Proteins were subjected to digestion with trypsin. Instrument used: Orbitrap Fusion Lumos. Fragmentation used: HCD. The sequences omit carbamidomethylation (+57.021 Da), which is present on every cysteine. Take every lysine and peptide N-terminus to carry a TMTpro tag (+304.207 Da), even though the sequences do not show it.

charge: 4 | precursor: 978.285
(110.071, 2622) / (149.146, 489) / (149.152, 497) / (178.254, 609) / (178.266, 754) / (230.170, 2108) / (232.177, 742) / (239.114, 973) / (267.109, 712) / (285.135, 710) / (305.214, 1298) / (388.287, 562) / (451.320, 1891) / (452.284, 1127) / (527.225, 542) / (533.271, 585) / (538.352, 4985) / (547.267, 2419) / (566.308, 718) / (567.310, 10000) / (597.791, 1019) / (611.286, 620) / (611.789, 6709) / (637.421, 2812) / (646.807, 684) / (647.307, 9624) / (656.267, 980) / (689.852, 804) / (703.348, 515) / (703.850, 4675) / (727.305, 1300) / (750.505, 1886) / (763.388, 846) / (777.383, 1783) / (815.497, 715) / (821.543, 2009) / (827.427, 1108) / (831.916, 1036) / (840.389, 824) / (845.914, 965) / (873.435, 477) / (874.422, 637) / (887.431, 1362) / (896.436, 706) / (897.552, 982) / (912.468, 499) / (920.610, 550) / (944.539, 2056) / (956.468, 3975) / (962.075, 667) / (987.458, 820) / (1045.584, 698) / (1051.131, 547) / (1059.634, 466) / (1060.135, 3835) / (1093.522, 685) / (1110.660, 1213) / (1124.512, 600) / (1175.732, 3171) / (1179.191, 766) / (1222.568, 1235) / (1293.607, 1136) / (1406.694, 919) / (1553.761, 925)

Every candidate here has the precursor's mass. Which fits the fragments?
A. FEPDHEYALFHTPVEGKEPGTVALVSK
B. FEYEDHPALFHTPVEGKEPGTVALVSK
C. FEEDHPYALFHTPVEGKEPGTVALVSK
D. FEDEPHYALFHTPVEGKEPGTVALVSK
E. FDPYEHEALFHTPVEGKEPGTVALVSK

Choice E, FDPYEHEALFHTPVEGKEPGTVALVSK.

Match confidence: very high, 99%
Peak identities:
110.071  Imm-H
239.114  int HT
267.109  int EH
285.135  int FH
305.214  intact tag
451.320  y1
452.284  b1
527.225  int PYEH
538.352  y2
547.267  b6 2+
567.310  b2
611.789  b7 2+
637.421  y3
647.307  b8 2+
656.267  int PYEHE
703.850  b9 2+
727.305  int PYEHEA
750.505  y4
777.383  b10 2+
815.497  int PVEGK
821.543  y5
827.427  b4
845.914  b11 2+
887.431  b12-H2O 2+
896.436  b12 2+
897.552  y12 2+
912.468  b18 3+
920.610  y6
944.539  int PVEGKE
956.468  b5
962.075  y13 2+
1051.131  y15-H2O 2+
1060.135  y15 2+
1093.522  b6
1110.660  y16 2+
1175.732  y9
1179.191  y17 2+
1222.568  b7
1293.607  b8
1406.694  b9
1553.761  b10